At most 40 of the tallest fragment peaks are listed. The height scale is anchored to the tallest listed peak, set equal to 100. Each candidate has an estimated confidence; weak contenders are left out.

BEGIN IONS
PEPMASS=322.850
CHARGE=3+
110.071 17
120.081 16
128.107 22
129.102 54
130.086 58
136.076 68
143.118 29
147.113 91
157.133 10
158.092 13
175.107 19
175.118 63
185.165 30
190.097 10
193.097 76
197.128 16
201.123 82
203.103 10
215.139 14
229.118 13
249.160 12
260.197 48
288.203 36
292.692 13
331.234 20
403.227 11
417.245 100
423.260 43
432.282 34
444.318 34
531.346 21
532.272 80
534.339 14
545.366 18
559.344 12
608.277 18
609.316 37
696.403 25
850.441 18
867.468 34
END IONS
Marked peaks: 147.113 [y1+ +K] | 260.197 [y2+ +I] | 331.234 [y3+ +A] | 559.344 [y5+ +LD] | 696.403 [y6+ +H] | 867.468 [y8+ +GN] | 130.086 [y1-NH3+] | 850.441 [y8-NH3+] | 129.102 [a2+] | 110.071 [Imm-H]
Rank 1: VGNHLDAIK [secure]
Calculated monoisotopic mass: 965.5294 Da | Bond coverage: 6 of 8 | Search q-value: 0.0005 | Protein match: Nuclear pore protein (NbNup93b, W6JLE2) | Protein positions: 769-777 | Measured neutral mass: 965.528 Da

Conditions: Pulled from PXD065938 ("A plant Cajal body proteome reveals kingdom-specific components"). The sample analysed here came from Nicotiana benthamiana. Experimental condition: material: leaf nuclear fractions and isolated Cajal bodies; extract: fluorescence-activated sorted nuclei and particles, crosslink reversed; method: label-free, Orbitrap Exploris 480, top20 HCD; pooled peak list. Proteins were proteolysed with trypsin. These are deconvoluted peaks, so an ion of higher charge, the precursor included, can appear at its 1+ m/z.